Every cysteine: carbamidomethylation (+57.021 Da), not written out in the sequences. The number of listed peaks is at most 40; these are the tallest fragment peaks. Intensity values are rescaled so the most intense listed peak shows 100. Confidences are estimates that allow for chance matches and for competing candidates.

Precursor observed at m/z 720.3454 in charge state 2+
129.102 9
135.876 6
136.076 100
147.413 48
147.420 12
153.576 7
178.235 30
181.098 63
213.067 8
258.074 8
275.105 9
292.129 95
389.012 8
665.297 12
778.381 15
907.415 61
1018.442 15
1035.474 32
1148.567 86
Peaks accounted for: imm. Y 136.076, b2 292.129, y10 1148.567, y8 907.415, y9 1035.474, y9-NH3 1018.442, y7 778.381, y6 665.297, y1-H2O 129.102, b2-NH3 275.105
Possible peptides:
1. YQLQELCSEAAK (confidence 0.90)
Modifications: only the fixed ones | Monoisotopic mass: 1438.6762 Da | Precursor mass error: +0.0 ppm | Cleavages seen: 5 of 11 | Observed mass: 1438.676 Da

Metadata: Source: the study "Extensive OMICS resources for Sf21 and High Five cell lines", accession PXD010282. The study covers Spodoptera frugiperda and Trichoplusia ni. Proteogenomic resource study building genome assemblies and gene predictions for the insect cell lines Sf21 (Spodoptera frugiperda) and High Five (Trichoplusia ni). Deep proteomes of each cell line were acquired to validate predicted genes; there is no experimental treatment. Sample details: strain: High Five; material: cells; extract: tryptic peptides, high pH reversed-phase prefractionated; method: MaxQuant Andromeda peak list, HCD FTMS. The digest was prepared with trypsin. Note that fragments of known charge are reported as if singly charged.